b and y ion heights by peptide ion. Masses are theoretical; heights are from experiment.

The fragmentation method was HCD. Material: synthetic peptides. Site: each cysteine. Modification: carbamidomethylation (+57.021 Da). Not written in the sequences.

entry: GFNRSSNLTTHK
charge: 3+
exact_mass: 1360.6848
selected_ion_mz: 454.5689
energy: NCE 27
mz: [147.113, 205.097, 238.124, 243.637, 281.640, 284.172, 300.179, 325.156, 357.201, 382.178, 385.219, 438.720, 444.233, 475.241, 486.267, 489.244, 522.283, 562.273, 579.305, 599.351, 608.297, 649.305, 652.839, 713.394, 763.348, 800.426, 876.432, 1078.528]
height: [70, 130, 20, 50, 10, 130, 70, 10, 40, 40, 200, 40, 30, 50, 669, 30, 80, 110, 999, 220, 40, 130, 10, 90, 470, 20, 50, 20]
label: ["y1", "b2", "b4++", "y4++", "b5++", "y2", "y5++", "b6++", "y6++", "b7++", "y3", "b8++", "y8++", "b4", "y4", "b9++", "y9++", "b5", "y10++", "y5", "b11++", "b6", "y11++", "y6", "b7", "y7", "b8", "b10"]

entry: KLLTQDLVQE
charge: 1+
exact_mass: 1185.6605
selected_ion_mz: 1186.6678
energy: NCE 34
mz: [242.186, 276.119, 355.270, 375.187, 584.377, 699.404, 731.357, 812.488, 911.556, 1039.615]
height: [60, 120, 300, 70, 340, 779, 50, 859, 999, 280]
label: ["b2", "y2", "b3", "y3", "b5", "b6", "y6", "b7", "b8", "b9"]

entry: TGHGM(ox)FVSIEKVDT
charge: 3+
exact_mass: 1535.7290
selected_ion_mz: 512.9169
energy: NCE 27
mz: [120.066, 235.092, 250.600, 296.135, 324.134, 352.695, 353.157, 373.668, 396.211, 417.184, 462.256, 500.192, 591.298, 647.261, 651.829, 704.383, 709.343, 718.348, 746.329, 791.415, 833.361, 890.483]
height: [117, 39, 26, 26, 234, 91, 13, 156, 65, 143, 169, 156, 493, 818, 26, 234, 78, 39, 156, 999, 91, 26]
label: ["y1", "y2", "b5++", "b3", "b6++", "y6++", "b4", "b7++", "y7++", "b8++", "y4", "b5", "y5", "b6", "b12++", "y6", "b13++", "y13++", "b7", "y7", "b8", "y8"]

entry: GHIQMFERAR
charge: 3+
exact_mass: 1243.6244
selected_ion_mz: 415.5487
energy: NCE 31
mz: [175.119, 195.088, 201.632, 246.156, 308.172, 402.257, 405.208, 436.230, 469.237, 525.779, 567.271, 594.309, 678.368, 809.409, 937.467]
height: [130, 589, 40, 50, 70, 20, 90, 40, 450, 999, 10, 10, 20, 40, 10]
label: ["y1", "b2", "y3++", "y2", "b3", "y3", "y6++", "b4", "y7++", "y8++", "b5", "y9++", "y5", "y6", "y7"]

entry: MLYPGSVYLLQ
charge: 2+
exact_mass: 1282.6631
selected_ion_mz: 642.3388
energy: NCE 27
mz: [147.076, 245.132, 260.160, 373.245, 408.195, 505.248, 536.308, 635.376, 748.370, 876.483, 911.433, 1024.517, 1039.546, 1137.601]
height: [999, 320, 470, 30, 120, 30, 70, 40, 160, 400, 220, 290, 60, 90]
label: ["y1", "b2", "y2", "y3", "b3", "b4", "y4", "y5", "b7", "y8", "b8", "b9", "y9", "b10"]

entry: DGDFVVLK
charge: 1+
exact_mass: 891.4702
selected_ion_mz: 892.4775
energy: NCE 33
mz: [147.113, 260.197, 288.083, 359.265, 435.151, 458.334, 534.219, 605.402, 633.288, 720.429, 746.372, 777.451]
height: [170, 260, 470, 420, 659, 110, 999, 140, 350, 20, 70, 60]
label: ["y1", "y2", "b3", "y3", "b4", "y4", "b5", "y5", "b6", "y6", "b7", "y7"]

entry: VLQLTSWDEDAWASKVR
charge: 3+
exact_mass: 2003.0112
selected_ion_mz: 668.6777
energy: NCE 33
mz: [175.119, 213.160, 274.187, 280.679, 341.218, 373.719, 402.282, 409.238, 454.302, 466.751, 489.314, 531.272, 560.352, 588.786, 681.826, 725.341, 746.431, 775.865, 817.468, 832.407, 896.437, 932.495, 952.979, 1061.537, 1176.564, 1362.644, 1449.676, 1550.723]
height: [280, 679, 200, 40, 739, 100, 180, 100, 70, 60, 629, 170, 999, 400, 619, 759, 799, 839, 689, 490, 170, 529, 40, 470, 849, 220, 240, 150]
label: ["y1", "b2", "y2", "y5++", "b3", "y6++", "y3", "y7++", "b4", "y8++", "y4", "y9++", "y5", "y10++", "y11++", "y12++", "y6", "y13++", "y7", "y14++", "y15++", "y8", "y16++", "y9", "y10", "y11", "y12", "y13"]

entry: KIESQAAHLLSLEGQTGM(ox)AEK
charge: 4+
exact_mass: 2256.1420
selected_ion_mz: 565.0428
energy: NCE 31
mz: [147.113, 242.186, 276.155, 326.652, 329.182, 347.193, 371.229, 390.681, 393.556, 433.230, 458.261, 489.772, 493.272, 494.228, 546.314, 551.249, 569.641, 586.320, 589.830, 646.372, 652.297, 657.357, 710.356, 710.893, 728.394, 739.404, 780.356, 803.433, 837.377, 865.453, 978.537, 1091.621, 1178.653]
height: [168, 56, 79, 112, 22, 146, 45, 22, 22, 505, 11, 471, 11, 79, 494, 584, 22, 45, 999, 326, 775, 34, 22, 359, 112, 168, 45, 45, 135, 90, 45, 45, 22]
label: ["y1", "b2", "y2", "y6++", "b6++", "y3", "b3", "y7++", "b11+++", "b8++", "b4", "b9++", "b14+++", "y4", "b10++", "y5", "b16+++", "b5", "b11++", "b12++", "y6", "b6", "y20+++", "b13++", "b7", "b14++", "y7", "b15++", "y8", "b8", "b9", "b10", "b11"]

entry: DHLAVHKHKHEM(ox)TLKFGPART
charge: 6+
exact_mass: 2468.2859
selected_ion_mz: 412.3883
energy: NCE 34
mz: [120.066, 222.632, 253.093, 276.167, 324.677, 337.174, 347.204, 366.177, 388.724, 401.222, 401.888, 437.214, 444.257, 444.902, 445.266, 501.278, 511.273, 527.597, 533.799, 536.283, 556.959, 565.291, 645.344, 648.346, 673.342, 776.441]
height: [100, 180, 579, 260, 10, 20, 999, 230, 70, 70, 20, 180, 220, 20, 70, 240, 20, 40, 20, 70, 20, 40, 30, 150, 20, 20]
label: ["y1", "y4++", "b2", "y2", "y6++", "b6++", "y3", "b3", "y7++", "b7++", "b10+++", "b4", "y4", "b11+++", "y8++", "y5", "y13+++", "b13+++", "b9++", "b5", "y14+++", "b14+++", "y16+++", "y6", "b6", "y7"]

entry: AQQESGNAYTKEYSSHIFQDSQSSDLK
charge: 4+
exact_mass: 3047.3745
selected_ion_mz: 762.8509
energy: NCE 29
mz: [147.113, 200.103, 260.197, 328.162, 375.224, 457.204, 462.256, 549.288, 702.841, 746.357, 764.378, 778.701, 791.352, 835.722, 864.733, 871.405, 879.405, 907.747, 935.926, 950.434, 999.974, 1007.464, 1050.498, 1132.029, 1154.532, 1267.616, 1296.596]
height: [340, 999, 599, 160, 80, 70, 70, 200, 80, 60, 350, 80, 60, 110, 250, 100, 290, 220, 100, 150, 70, 699, 170, 150, 899, 170, 160]
label: ["y1", "b2", "y2", "b3", "y3", "b4", "y4", "y5", "y12++", "y13++", "y7", "y20+++", "b21+++", "y22+++", "y23+++", "y15++", "y8", "y24+++", "y16++", "y25+++", "y17++", "y9", "y18++", "y19++", "y10", "y11", "y23++"]